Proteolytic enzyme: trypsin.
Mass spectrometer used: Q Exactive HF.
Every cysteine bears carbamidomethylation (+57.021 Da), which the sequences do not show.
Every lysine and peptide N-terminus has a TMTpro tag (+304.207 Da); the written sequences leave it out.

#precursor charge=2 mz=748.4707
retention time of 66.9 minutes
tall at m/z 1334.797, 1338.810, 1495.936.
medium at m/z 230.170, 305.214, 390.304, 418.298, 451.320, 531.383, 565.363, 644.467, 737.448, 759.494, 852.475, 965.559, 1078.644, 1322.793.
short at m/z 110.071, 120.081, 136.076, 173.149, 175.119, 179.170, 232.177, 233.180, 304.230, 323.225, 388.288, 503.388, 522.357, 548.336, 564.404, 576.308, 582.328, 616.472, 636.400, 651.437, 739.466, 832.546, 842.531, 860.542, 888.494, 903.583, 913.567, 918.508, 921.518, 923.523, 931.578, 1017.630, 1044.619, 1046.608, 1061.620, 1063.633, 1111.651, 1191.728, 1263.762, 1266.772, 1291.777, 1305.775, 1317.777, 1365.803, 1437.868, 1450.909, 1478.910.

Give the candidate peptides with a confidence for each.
{"ILLDTANK": "99%"}

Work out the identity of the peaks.
- y1 +K, 451.320
- y2 +N, 565.363
- y3 +A, 636.400
- y4 +T, 737.448
- y5 +D, 852.475
- y6 +L, 965.559
- y7 +L, 1078.644
- b1 +I, 418.298
- b2 +L, 531.383
- b3 +L, 644.467
- b4 +D, 759.494
- b5 +T, 860.542
- b6 +A, 931.578
- y2-NH3, 548.336
- y7-NH3, 1061.620
- b5-H2O, 842.531
- b6-H2O, 913.567
- a1, 390.304
- a2, 503.388
- a3, 616.472
- a5, 832.546
- a6, 903.583
- precursor-H2O 2+, 739.466
- precursor, 1495.936
- intact tag, 305.214

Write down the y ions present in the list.
y1, y2, y3, y4, y5, y6 and y7.

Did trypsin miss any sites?
Zero.